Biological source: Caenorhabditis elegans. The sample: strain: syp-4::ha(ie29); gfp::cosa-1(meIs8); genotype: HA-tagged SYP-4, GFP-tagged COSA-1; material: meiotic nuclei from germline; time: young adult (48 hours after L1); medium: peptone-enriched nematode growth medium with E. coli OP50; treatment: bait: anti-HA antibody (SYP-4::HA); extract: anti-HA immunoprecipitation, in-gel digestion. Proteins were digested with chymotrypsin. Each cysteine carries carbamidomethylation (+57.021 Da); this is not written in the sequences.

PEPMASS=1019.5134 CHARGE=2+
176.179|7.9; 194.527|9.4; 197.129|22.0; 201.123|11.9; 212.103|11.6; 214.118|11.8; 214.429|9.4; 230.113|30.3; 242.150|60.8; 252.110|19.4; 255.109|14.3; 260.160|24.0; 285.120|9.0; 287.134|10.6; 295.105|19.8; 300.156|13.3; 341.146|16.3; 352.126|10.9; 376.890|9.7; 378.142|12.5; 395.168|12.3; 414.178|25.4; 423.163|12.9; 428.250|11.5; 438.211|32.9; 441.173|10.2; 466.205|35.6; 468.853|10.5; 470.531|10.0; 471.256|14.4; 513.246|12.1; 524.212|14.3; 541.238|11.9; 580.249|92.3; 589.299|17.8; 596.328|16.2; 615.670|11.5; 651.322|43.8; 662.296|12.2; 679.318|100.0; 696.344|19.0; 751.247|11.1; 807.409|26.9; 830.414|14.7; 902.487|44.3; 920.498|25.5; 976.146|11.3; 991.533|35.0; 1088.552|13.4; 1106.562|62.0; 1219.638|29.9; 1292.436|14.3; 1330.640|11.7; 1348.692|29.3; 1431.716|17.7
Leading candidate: GGVDHNVKLADIETGNGTQL [confident, 99%]
Modified residues: none; Elemental formula: C85H140N26O32; Calculated mass: 2037.0127 Da; Bonds covered: 12 of 19; From protein: Mitotic checkpoint protein bub-3 (bub-3, Q9XWH0); Location: 86-105; Protein's organism: Caenorhabditis elegans; Observed mass: 2037.012 Da; Order not fixed by the main ion series: G1-V3, D4-H5, G15-T18, Q19-L20
Marked peaks: 212.10 (TQ-18 internal), 214.12 (b3), 230.11 (TQ internal), 242.15 (y2-18), 252.11 (HN internal), 260.16 (y2), 287.13 (GTQ internal), 300.16 (LAD internal), 428.25 (KLAD internal), 438.21 (a5), 466.21 (b5), 580.25 (b6), 589.30 (y6), 651.32 (a7), 662.30 (b7-17), 679.32 (b7), 807.41 (b8), 830.41 (b17-18(2+)), 902.49 (b9-18), 920.50 (b9), 991.53 (b10), 1088.55 (b11-18), 1106.56 (b11), 1219.64 (b12), 1348.69 (b13), 1431.72 (b14-18)